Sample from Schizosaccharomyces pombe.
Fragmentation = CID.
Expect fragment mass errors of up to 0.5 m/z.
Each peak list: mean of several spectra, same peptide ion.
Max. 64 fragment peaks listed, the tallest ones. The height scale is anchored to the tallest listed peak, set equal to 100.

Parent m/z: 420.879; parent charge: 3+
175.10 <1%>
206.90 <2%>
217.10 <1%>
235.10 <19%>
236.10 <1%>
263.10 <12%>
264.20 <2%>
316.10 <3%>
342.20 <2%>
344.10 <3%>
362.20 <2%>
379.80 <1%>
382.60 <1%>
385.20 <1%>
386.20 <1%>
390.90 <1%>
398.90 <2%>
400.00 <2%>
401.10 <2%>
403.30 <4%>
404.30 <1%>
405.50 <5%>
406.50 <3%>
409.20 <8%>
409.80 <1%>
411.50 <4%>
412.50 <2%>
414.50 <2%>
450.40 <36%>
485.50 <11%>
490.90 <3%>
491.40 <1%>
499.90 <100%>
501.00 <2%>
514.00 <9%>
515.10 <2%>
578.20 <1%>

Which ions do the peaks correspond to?
400.00 → y7²⁺
450.40 → y8²⁺ +T
499.90 → y9²⁺ +V
263.10 → b2 +DF
362.20 → b3 +V
514.00 → b9²⁺
344.10 → b3-H2O
235.10 → a2

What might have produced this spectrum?
DFVTDALQHSK, very strong

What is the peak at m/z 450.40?
The ion at m/z 450.40 is y8²⁺, corresponding to the last 8 residues (TDALQHSK), charge 2+.

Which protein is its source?
Pre-rRNA-processing protein esf1 (esf1, O74828), residues 359 to 369.